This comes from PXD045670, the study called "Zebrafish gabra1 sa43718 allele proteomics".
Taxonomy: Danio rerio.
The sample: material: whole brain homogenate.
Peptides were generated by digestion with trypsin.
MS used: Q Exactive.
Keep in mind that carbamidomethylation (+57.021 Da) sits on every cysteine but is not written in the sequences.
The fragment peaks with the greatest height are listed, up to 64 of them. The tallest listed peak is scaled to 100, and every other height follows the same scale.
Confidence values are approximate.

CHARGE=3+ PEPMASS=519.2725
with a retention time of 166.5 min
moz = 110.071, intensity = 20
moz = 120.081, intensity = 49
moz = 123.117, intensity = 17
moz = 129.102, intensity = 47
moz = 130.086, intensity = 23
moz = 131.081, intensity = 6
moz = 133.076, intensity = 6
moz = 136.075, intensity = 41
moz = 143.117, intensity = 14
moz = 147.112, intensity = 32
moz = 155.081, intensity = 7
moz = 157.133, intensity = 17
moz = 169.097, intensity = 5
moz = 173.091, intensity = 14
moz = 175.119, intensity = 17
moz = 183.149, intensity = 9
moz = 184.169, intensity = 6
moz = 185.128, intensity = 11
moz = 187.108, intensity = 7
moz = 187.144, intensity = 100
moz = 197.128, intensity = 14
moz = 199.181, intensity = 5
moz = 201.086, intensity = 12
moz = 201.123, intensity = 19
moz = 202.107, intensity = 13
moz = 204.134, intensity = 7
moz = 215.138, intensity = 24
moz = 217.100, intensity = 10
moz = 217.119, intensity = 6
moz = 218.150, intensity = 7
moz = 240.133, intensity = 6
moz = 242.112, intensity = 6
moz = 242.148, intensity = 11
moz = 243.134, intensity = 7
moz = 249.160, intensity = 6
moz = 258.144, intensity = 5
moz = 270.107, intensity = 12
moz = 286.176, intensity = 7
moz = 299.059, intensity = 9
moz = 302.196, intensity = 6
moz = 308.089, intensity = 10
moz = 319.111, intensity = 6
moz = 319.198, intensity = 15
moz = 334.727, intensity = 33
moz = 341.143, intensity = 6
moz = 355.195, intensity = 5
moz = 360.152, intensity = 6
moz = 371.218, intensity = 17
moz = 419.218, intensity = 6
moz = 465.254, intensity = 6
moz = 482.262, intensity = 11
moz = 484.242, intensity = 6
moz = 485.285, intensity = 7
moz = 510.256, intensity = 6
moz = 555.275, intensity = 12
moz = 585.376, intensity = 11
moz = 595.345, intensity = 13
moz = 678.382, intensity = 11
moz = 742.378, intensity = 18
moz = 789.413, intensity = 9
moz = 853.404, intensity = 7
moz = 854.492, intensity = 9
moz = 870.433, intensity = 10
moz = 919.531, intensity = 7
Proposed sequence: TLAESALQM[Oxidation]LYTAK
Confidence: 0.99
Calculated mass: 1554.7963 Da; Explained intensity: 55%; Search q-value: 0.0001; Protein's organism: Danio rerio; Neutral mass: 1554.796 Da
Fragment annotation:
129.102  y1-H2O
130.086  y1-NH3
136.075  immonium Y
147.112  y1
155.081  internal-TA-H2O
157.133  internal-LA-CO
173.091  internal-TA
185.128  internal-LA
187.144  a2
197.128  b2-H2O
201.086  internal-AE
201.123  y2-NH3
215.138  b2
218.150  y2
242.148  internal-LQ
286.176  b3
319.198  y3
482.262  y4
484.242  b5-H2O
555.275  b6-H2O
595.345  y5
678.382  y6-CH4SO
742.378  y6
853.404  y7-NH3
870.433  y7